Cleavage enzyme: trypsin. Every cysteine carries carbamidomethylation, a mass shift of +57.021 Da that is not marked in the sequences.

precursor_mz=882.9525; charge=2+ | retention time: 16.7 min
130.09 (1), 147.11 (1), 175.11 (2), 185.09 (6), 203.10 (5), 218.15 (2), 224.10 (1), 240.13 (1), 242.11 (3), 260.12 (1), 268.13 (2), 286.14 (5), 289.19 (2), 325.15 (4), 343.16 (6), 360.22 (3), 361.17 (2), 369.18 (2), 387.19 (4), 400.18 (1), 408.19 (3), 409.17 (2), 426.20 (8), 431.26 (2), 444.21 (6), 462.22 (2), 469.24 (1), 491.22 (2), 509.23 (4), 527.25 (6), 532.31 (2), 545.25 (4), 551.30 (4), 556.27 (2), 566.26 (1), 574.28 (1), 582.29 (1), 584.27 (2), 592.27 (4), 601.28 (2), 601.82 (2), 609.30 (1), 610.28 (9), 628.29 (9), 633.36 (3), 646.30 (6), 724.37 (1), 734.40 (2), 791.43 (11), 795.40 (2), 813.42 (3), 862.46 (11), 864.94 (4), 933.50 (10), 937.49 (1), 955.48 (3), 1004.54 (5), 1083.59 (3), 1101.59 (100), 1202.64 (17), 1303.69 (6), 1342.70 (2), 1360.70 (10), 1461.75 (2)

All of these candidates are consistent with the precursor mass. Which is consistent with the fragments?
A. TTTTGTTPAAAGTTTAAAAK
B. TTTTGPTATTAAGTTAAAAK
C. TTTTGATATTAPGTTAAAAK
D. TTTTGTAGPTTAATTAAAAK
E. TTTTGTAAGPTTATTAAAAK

Answer: A

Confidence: 0.99
Marked peaks:
mz,ion
147.11,y1
218.15,y2
289.19,y3
360.22,y4
431.26,y5
532.31,y6
633.36,y7
734.40,y8
791.43,y9
862.46,y10
933.50,y11
1004.54,y12
1101.59,y13
551.30,y13²⁺
1202.64,y14
601.82,y14²⁺
1303.69,y15
1360.70,y16
1461.75,y17
203.10,b2
462.22,b5
130.09,y1-NH3
1083.59,y13-H2O
1342.70,y16-H2O
185.09,b2-H2O
286.14,b3-H2O
387.19,b4-H2O
444.21,b5-H2O
545.25,b6-H2O
646.30,b7-H2O
175.11,a2
240.13,int(PAA)
242.11,int(TTG-H2O)
260.12,int(TTG)
361.17,int(TTTG)
469.24,int(PAAAGT)